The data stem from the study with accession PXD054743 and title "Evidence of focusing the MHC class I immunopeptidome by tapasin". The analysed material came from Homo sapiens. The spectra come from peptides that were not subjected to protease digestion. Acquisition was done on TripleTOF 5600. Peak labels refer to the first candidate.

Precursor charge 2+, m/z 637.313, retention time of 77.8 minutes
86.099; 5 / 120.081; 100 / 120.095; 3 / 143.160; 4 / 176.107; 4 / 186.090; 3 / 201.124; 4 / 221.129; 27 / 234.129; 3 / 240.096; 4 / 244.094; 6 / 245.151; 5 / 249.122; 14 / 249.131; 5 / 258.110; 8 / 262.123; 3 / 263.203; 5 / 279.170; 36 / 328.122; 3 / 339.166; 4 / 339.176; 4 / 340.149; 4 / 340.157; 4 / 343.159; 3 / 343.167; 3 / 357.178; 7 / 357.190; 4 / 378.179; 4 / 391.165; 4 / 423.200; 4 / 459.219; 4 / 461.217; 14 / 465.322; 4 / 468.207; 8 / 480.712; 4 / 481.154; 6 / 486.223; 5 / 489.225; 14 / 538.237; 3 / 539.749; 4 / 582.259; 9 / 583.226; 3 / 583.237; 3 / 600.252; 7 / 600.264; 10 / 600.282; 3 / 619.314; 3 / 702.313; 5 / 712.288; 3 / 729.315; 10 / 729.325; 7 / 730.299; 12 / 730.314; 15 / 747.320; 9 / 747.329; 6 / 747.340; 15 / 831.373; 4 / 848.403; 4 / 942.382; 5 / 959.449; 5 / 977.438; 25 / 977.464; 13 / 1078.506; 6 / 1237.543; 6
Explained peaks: imm F (120.08), y2 (279.17), FT-CO internal (221.13), b8-H2O (977.44), FT internal (249.12), b6-NH3 (730.30), b5 (600.26), b5-H2O (582.26), b2 (258.11), b4-H2O (468.21), b3 (357.18), b6-H2O (729.33), b6 (747.33), EN internal (244.09), b4 (486.22), imm L/I (86.10), b2-H2O (240.10), ENF internal (391.17), b3-NH3 (340.15), b3-H2O (339.17), b5-NH3 (583.24)
Call: QEVENFFTFL
How sure: 99%
Theoretical neutral mass: 1272.6027 Da; Matched intensity: 56%; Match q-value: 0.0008; Organism: Homo sapiens; Observed mass: 1272.611 Da; Order not shown by the fragments: Q1-E2, F7-T8, F9-L10